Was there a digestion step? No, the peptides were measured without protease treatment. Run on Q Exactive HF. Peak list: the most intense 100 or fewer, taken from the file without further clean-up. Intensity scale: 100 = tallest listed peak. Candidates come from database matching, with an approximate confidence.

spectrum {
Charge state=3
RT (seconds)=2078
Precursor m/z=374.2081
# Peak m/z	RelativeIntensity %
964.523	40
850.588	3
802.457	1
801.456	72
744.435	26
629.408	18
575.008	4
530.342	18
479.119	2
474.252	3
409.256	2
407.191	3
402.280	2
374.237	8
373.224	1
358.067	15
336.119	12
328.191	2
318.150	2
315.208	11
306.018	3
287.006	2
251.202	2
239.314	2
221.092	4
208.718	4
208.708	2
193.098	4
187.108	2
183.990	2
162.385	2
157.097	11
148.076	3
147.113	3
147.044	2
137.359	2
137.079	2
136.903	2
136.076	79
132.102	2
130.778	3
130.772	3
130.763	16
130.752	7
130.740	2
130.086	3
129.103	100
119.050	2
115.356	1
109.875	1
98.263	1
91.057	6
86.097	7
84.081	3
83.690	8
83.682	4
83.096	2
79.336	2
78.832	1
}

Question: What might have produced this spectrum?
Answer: GVYGDVQRVK
Probability: 0.99

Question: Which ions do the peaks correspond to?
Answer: immonium K-NH3 = 84.081, a(2) = 129.103, y(1)-NH3 = 130.086, immonium Y = 136.076, immonium Y isotope = 137.079, y(1) = 147.113, b(2) = 157.097, internal YG-CO = 193.098, internal YG = 221.092, y(5)++ = 315.208, internal YGD = 336.119, y(3) = 402.280, y(8)-NH3++ = 474.252, y(4) = 530.342, y(5) = 629.408, y(6) = 744.435, y(7) = 801.456, y(7) isotope = 802.457, y(8) = 964.523

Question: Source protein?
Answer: Polypyrimidine tract-binding protein 2 (PTBP2, Q9UKA9), residues 360 to 369 (not unique: other genes encoding it, 1).